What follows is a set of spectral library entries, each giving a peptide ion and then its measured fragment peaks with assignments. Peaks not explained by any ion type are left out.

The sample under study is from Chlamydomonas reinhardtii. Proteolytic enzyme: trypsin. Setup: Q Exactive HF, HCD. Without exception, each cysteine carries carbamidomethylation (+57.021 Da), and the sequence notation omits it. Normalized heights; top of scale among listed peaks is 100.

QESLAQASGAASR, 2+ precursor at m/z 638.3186
101.07|35[a1]  175.12|44[y1]
200.10|16[internal GAA]  230.11|31[a2]
240.10|31[b2-H2O]  241.08|17[b2-NH3]
258.11|36[b2]  327.13|30[b3-H2O]
328.11|18[b3-NH3]  345.14|19[b3]
440.21|15[b4-H2O]  441.20|24[b4-NH3]
461.25|24[y5]  512.24|14[b5-NH3]
548.28|59[y6]  619.32|84[y7]
629.31|51[precursor-H2O(2+)]  730.35|17[y8-NH3]
747.37|82[y8]  818.41|100[y9]
931.50|24[y10]  1018.53|68[y11]
Probability correct: 99%

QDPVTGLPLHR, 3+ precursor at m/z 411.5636
101.07|6[a1]  110.07|13[imm(H)]
159.08|3[internal TG]  169.13|42[internal PV-CO]
173.13|4[internal VT-CO]  175.12|36[y1]
183.15|11[internal LP-CO]  197.13|17[internal PV]
201.12|4[internal VT]  211.14|4[internal LP]
216.10|6[a2]  226.08|15[b2-H2O]
227.07|8[b2-NH3]  244.09|9[b2]
258.14|6[internal VTG]  261.66|54[y4(2+)]
272.16|3[internal TGL]  280.16|8[internal PVT-H2O]
295.15|7[y2-NH3]  298.18|5[internal PVT]
312.18|26[y2]  323.14|4[b3-H2O]
324.12|8[b3-NH3]  330.54|4[y9(3+)]
348.20|3[internal PLH]  355.20|15[internal PVTG]
397.24|4[y7(2+)]  408.23|4[y3-NH3]
422.20|5[b4-H2O]  425.26|28[y3]
468.28|5[internal PVTGL]  505.29|6[y4-NH3]
522.31|100[y4]  580.27|16[b6-H2O]
598.28|8[b6]  692.42|11[y6]
793.47|21[y7]  892.53|3[y8]
Probability correct: 99%

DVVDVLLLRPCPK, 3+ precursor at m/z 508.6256
129.10|7[y1-H2O]  147.11|5[y1]
187.11|100[a2]  215.10|35[b2]
244.17|10[y2]  314.17|11[b3]
328.19|5[internal DVL]  498.81|8[y8(2+)]
501.25|5[y4]  548.34|7[y9(2+)]
548.84|7[y9(2+) 13C]  605.85|8[y10(2+)]
655.38|7[y11(2+)]  657.34|4[y5]
770.44|12[y6]  883.52|14[y7]
996.60|9[y8]
Probability correct: 99%

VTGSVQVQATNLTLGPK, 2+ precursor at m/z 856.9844
101.07|43[imm(Q)]  201.12|42[b2]
301.19|36[y3]  327.17|64[b4-H2O]
345.18|52[b4]  414.27|41[y4]
843.49|45[y8]  914.53|48[y9]
1042.57|100[y10]  1141.65|65[y11]
1269.70|92[y12]
Probability correct: 99%